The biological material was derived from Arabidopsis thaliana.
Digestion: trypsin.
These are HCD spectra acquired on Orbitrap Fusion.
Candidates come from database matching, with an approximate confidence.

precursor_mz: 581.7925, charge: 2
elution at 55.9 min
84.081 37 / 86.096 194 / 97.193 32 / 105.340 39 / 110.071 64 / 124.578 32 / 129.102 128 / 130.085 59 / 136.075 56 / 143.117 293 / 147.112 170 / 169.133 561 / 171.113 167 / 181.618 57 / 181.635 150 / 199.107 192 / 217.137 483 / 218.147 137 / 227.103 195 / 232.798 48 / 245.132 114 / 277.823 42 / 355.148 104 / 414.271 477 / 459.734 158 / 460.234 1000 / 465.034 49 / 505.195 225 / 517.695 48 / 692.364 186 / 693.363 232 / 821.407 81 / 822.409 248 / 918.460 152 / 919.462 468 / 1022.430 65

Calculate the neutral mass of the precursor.
1161.570 Da = 2 × (m/z − 1.00728).

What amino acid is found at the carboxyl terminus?
Lysine, symbol K.

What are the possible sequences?
LMPEYDPVAK
Reliability: 99%
Alternative assignments: none close

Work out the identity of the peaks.
217.137 -> a2; 414.271 -> y4; 505.195 -> PEYD internal; 86.096 -> imm(L/I); 692.364 -> y6; 147.112 -> y1; 459.734 -> y8++; 918.460 -> y8; 218.147 -> y2; 129.102 -> y1-H2O; 245.132 -> b2; 821.407 -> y7; 130.085 -> y1-NH3; 136.075 -> imm(Y); 84.081 -> imm(K-NH3)